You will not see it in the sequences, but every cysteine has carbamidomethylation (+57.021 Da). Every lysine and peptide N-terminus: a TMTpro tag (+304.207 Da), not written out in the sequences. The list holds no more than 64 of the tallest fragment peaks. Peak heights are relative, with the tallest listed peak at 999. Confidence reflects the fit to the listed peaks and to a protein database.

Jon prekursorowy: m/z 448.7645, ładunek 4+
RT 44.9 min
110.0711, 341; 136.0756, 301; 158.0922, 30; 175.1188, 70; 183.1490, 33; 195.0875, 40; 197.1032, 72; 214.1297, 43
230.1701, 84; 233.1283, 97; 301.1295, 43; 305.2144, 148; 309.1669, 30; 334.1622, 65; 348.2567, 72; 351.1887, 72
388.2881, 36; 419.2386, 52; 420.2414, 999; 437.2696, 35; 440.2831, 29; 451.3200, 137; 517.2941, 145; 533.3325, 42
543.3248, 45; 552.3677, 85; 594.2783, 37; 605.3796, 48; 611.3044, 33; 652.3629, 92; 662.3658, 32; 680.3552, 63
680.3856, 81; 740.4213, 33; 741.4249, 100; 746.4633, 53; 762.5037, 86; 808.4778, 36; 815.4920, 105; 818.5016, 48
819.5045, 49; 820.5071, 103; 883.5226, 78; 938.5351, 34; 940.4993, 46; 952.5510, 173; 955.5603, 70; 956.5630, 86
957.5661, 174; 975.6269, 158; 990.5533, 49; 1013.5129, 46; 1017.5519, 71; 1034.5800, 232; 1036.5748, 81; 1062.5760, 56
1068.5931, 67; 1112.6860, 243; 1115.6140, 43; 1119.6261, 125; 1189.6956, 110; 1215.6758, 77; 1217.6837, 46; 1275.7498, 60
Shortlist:
1. DPYHGRPLTK	0.99
Modifications: only the fixed ones; Calculated mass: 1791.0288 Da; Mass error: +0.0 ppm; Share of listed intensity explained: 51%; Backbone bonds with an ion: 7 of 9; Protein: Procollagen galactosyltransferase 1 (Colgalt1, Q8K297); Residues the ladder does not order: G5-R6, P7-L8
Ions assigned: 451.3200 (y1) | 552.3677 (y2) | 762.5037 (y4) | 975.6269 (y6) | 1112.6860 (y7) | 1275.7498 (y8) | 420.2414 (b1) | 517.2941 (b2) | 680.3552 (b3) | 1013.5129 (b6-NH3) | 662.3658 (b9-H2O(2+)) | 652.3629 (a3) | 195.0875 (internal HG) | 214.1297 (internal GR) | 301.1295 (internal YH) | 351.1887 (internal HGR) | 611.3044 (internal PYHGR) | 110.0711 (imm(H)) | 136.0756 (imm(Y)) | 305.2144 (intact tag)

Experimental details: organism=Mus musculus. Sample details: material: chondrocytes; extract: total protein (unenriched); fraction: 08. Protease: trypsin. For these measurements the instrument was Orbitrap Fusion Lumos.